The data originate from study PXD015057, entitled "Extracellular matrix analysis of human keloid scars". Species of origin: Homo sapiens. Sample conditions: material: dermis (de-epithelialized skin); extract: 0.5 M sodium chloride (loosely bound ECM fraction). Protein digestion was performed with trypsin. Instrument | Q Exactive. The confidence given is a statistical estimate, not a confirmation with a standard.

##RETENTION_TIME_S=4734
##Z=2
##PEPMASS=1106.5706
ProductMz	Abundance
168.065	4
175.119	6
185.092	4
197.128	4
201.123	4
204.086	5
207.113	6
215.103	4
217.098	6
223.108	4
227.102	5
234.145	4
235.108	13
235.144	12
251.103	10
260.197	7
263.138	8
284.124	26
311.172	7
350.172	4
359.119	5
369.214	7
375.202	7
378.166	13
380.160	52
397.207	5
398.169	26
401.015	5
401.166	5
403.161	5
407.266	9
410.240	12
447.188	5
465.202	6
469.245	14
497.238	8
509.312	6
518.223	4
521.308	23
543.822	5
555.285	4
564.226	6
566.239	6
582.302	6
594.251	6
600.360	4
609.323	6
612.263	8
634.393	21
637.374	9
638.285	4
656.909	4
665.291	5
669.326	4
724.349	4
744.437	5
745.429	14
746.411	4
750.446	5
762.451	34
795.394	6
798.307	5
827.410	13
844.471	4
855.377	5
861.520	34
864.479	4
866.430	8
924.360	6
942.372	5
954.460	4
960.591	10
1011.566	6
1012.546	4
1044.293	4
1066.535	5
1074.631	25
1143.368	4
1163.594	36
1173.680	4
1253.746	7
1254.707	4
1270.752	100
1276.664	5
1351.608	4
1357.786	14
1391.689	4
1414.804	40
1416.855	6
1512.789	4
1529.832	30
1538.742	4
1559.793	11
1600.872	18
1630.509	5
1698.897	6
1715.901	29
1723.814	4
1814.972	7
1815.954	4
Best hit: FSYVDADGSPVNVVQLNFLK (confidence 99%)
Molecular formula: C102H154N24O31
Mass error: +2.5 ppm
Share of listed intensity explained: 66%
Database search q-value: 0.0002
Residues whose order the peaks leave open: F1-S2, P10-V11, L19-K20
Annotation: 185.092 = internal-SP, 197.128 = internal-PV, 207.113 = a2+, 215.103 = internal-VD, 217.098 = b2-H2O+, 223.108 = internal-SY-CO, 235.108 = b2+, 235.144 = internal-YV-CO, 251.103 = internal-SY, 260.197 = y2+, 263.138 = internal-YV, 311.172 = internal-PVN, 350.172 = internal-SYV, 359.119 = internal-DADG, 375.202 = internal-LNF, 378.166 = internal-YVD, 380.160 = b3-H2O+, 398.169 = b3+, 401.166 = internal-VDAD, 407.266 = y3+, 410.240 = internal-PVNV, 465.202 = internal-SYVD, 469.245 = a4+, 497.238 = b4+, 509.312 = internal-PVNVV, 521.308 = y4+, 594.251 = b5-H2O+, 612.263 = b5+, 634.393 = y5+, 665.291 = b6-H2O+, 745.429 = y6-NH3+, 762.451 = y6+, 861.520 = y7+, 960.591 = y8+, 1074.631 = y9+, 1270.752 = y11+, 1351.608 = b13+, 1357.786 = y12+, 1414.804 = y13+, 1529.832 = y14+, 1600.872 = y15+, 1715.901 = y16+, 1814.972 = y17+